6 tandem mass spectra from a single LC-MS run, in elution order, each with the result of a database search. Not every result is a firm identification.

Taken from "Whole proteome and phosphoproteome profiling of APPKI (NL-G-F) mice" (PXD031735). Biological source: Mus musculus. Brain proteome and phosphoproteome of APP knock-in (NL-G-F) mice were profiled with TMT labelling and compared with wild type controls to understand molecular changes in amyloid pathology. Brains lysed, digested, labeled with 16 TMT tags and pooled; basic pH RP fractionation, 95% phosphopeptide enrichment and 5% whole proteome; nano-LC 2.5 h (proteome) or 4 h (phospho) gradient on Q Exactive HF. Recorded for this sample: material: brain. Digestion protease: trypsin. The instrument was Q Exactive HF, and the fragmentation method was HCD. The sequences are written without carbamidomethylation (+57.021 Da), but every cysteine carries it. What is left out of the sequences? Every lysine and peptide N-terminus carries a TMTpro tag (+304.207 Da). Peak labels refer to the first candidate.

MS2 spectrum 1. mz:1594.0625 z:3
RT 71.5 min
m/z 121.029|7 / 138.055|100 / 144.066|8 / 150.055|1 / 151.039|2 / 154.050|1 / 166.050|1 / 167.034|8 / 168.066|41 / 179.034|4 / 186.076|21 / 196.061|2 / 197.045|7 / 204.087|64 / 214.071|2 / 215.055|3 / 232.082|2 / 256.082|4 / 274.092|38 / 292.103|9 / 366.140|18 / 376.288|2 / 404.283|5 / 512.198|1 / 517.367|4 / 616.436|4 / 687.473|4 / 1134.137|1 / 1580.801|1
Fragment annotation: none made
Proposed peptide: unknown

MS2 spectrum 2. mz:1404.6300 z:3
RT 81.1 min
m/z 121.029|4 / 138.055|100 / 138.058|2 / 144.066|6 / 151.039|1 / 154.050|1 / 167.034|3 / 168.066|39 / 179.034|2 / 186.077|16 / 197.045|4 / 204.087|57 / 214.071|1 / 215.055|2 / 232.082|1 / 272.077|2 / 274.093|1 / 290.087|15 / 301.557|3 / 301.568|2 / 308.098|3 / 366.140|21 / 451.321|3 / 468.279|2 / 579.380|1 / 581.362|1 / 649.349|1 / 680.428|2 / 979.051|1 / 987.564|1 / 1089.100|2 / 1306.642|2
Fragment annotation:
* 451.321 = y1 +K
* 579.380 = y2 +Q
* 680.428 = y3 +T
* 468.279 = b1 +Y
* 581.362 = b2 +L
* 138.055 = HexNAc fragment
* 144.066 = HexNAc fragment
* 168.066 = HexNAc-2H2O
* 186.077 = HexNAc-H2O
* 204.087 = HexNAc
* 290.087 = NeuGc-H2O
* 308.098 = NeuGc
* 366.140 = HexHexNAc
* 987.564 = Y0(2+)
* 1089.100 = Y1(2+)
Proposed peptide: YLN[Glycan:HexNAc4Hex5NeuGc2]ETQQLTQK via the M+1 peak 90%
Monoisotopic mass: 4209.8702 Da
From protein: Murinoglobulin-1 (Mug1, P28665)
Residues the ladder does not order: N3-L8

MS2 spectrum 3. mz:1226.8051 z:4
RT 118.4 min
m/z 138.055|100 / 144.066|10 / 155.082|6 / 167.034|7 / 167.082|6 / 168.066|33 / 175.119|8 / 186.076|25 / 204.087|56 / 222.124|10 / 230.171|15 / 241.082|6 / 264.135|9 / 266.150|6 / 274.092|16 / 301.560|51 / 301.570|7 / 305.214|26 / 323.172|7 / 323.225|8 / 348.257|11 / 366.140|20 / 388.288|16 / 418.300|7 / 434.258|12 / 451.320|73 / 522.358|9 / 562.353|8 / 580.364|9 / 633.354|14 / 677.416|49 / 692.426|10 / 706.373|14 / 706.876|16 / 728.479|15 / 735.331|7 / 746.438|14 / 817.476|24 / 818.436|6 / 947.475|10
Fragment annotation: none made
Proposed peptide: none found

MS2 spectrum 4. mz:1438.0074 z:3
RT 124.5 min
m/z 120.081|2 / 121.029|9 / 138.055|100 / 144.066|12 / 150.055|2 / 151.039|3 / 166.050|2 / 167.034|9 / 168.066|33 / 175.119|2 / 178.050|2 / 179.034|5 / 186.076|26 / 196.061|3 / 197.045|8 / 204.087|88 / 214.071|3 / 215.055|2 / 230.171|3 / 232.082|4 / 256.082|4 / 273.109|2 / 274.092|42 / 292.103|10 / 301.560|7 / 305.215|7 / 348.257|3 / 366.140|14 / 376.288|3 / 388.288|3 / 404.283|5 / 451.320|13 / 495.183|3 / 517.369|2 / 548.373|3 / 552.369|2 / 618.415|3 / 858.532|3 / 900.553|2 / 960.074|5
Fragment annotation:
* 451.320 = y1 +K
* 552.369 = y2 +T
* 404.283 = b1 +V
* 517.369 = b2 +L
* 618.415 = b3 +T
* 376.288 = a1
* 138.055 = HexNAc fragment
* 144.066 = HexNAc fragment
* 168.066 = HexNAc-2H2O
* 186.076 = HexNAc-H2O
* 204.087 = HexNAc
* 274.092 = NeuAc-H2O
* 292.103 = NeuAc
* 366.140 = HexHexNAc
* 858.532 = Y0(2+)
* 960.074 = Y1(2+)
* 120.081 = imm F
* 305.215 = intact tag
Proposed peptide: VLTLANFTTK with an N-glycan of about 2596 Da, composition not settled 90%

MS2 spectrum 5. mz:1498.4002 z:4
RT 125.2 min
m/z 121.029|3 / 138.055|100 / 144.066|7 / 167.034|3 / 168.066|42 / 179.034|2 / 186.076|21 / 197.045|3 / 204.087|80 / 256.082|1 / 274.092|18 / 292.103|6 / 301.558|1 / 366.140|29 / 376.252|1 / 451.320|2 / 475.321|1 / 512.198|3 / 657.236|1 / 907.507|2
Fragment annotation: none made
Proposed peptide: no peptide assigned

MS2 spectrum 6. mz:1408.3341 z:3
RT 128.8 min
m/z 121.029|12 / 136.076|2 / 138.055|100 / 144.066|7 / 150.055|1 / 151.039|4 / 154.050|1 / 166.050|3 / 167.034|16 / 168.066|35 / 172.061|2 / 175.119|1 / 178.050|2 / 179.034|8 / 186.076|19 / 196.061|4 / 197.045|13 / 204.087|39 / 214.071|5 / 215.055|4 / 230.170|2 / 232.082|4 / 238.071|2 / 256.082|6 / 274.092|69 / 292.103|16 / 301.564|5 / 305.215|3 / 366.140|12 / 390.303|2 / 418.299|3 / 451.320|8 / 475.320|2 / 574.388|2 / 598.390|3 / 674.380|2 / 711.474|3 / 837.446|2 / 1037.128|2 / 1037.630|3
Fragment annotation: none made
Proposed peptide: unknown